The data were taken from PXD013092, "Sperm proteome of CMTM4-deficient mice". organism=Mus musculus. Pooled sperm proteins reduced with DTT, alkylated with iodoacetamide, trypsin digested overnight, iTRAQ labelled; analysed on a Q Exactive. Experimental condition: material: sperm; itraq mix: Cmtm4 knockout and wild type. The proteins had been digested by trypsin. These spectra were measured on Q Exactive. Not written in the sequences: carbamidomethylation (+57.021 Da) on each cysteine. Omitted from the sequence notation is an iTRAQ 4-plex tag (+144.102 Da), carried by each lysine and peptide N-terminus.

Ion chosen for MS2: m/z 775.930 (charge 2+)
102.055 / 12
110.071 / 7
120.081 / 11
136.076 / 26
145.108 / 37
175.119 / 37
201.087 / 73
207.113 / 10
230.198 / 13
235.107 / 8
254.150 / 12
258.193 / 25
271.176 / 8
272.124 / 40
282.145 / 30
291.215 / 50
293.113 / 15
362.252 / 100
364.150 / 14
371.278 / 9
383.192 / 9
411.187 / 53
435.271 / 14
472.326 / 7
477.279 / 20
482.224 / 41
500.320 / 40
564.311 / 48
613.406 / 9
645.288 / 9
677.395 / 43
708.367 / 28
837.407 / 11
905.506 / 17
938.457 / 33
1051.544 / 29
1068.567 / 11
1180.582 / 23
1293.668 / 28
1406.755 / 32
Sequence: LLEITEGSEFLR
Estimated confidence: confident, 99%
Also possible: none
Monoisotopic mass: 1549.8474 Da | Intensity explained: 42% | Source protein: Iron-sulfur cluster assembly 2 homolog, mitochondrial (Isca2, Q9DCB8) | Residues: 60-71 | Organism: Mus musculus | Neutral mass: 1549.845 Da | Stretches of unproven order: G7-S8, F10-L11
Marked peaks: immonium E = 102.055 | immonium F = 120.081 | intact tag = 145.108 | y1 = 175.119 | a1 = 230.198 | b1 = 258.193 | y2-NH3 = 271.176 | int SEF = 364.150 | b2 = 371.278 | y3 = 435.271 | a3 = 472.326 | b3 = 500.320 | y4 = 564.311 | b4 = 613.406 | y6 = 708.367 | y7 = 837.407 | y8 = 938.457 | y9 = 1051.544 | y10 = 1180.582 | y11 = 1293.668